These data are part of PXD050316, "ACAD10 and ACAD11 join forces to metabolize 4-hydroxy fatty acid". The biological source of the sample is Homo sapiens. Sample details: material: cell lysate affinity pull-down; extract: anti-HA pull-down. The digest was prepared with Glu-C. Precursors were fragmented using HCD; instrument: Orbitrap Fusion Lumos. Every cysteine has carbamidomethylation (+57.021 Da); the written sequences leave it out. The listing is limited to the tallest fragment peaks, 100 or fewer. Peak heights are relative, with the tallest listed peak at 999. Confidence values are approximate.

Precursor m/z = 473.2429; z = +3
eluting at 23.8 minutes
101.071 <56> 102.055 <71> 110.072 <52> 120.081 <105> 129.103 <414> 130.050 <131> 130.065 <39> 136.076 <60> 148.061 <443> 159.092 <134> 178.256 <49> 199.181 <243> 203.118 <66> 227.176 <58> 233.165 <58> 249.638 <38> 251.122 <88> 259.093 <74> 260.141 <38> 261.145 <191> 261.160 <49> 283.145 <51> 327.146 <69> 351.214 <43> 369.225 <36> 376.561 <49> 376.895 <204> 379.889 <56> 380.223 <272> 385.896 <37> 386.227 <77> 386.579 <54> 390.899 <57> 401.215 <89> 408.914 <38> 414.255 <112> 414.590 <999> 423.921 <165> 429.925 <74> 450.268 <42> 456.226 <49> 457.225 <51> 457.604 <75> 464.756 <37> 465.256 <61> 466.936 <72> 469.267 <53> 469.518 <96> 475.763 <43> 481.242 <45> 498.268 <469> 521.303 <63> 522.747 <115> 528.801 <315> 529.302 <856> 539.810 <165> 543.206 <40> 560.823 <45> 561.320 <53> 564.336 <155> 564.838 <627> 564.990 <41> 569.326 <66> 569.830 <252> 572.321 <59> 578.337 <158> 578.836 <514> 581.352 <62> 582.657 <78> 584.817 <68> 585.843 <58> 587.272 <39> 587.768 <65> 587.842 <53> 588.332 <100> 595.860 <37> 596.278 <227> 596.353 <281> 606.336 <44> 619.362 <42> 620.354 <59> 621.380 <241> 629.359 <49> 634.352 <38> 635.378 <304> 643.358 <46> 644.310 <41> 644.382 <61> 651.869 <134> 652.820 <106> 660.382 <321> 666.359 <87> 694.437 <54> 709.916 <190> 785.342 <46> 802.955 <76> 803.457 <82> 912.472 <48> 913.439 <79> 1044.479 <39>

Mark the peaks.
m/z 148.061: y1
m/z 543.206: y4
m/z 785.342: y6
m/z 913.439: y7
m/z 457.225: y7(2+)
m/z 1044.479: y8
m/z 522.747: y8(2+)
m/z 596.278: y9(2+)
m/z 652.820: y10(2+)
m/z 227.176: b2
m/z 130.050: y1-H2O
m/z 259.093: y2-H2O
m/z 587.272: y9-H2O(2+)
m/z 587.768: y9-NH3(2+)
m/z 644.310: y10-NH3(2+)
m/z 199.181: a2
m/z 102.055: E immonium
m/z 110.072: H immonium
m/z 120.081: F immonium

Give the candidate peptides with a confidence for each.
LLFMKKNHEEE
Certainty: 99%

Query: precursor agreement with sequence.
Calculated m/z 473.2430 implies an error of -0.2 ppm.